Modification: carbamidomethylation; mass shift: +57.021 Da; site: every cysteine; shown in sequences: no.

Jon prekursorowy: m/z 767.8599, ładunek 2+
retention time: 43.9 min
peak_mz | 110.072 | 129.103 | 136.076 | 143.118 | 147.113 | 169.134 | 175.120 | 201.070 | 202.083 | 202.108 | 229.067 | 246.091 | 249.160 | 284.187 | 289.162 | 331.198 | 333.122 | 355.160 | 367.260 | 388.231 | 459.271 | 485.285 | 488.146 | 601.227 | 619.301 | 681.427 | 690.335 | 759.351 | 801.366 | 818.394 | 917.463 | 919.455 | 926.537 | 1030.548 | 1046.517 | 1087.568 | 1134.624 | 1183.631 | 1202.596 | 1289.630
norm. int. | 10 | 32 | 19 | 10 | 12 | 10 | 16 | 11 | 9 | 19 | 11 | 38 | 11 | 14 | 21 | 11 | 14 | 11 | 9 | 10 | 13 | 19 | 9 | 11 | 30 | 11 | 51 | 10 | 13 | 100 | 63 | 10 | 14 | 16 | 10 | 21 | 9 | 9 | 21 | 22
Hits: {"MNSN(+0.98)GLVQACAVNR": "high, 99%"}
Precursor mass error: +1.6 ppm; Intensity explained: 66%; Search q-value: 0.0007; Protein match: Voltage dependent anion channel (VDAC, D8LG27); Protein positions: 278-291; Species: Ectocarpus siliculosus; Measured neutral mass: 1533.705 Da; Stretches of unproven order: M1-N2
Fragment annotation: y1 at 175.120, internal NS at 202.083, b2-NH3 at 229.067, b2 at 246.091, y2 at 289.162, b3 at 333.122, y3 at 388.231, y4 at 459.271, b5-NH3 at 488.146, b6-NH3 at 601.227, y5 at 619.301, y6 at 690.335, precursor-NH3 2+ at 759.351, y7-NH3 at 801.366, y7 at 818.394, y8 at 917.463, y9 at 1030.548, y10 at 1087.568, y11 at 1202.596, y12 at 1289.630

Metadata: The sample material stems from Ectocarpus siliculosus. The sample: strain: Ec32; material: histones from isolated nuclei; extract: acid-extracted histones, SDS-PAGE gel band, protease digest. Enzymatic digestion was performed using trypsin. Fragmentation was carried out by HCD, with Q Exactive HF-X as the instrument.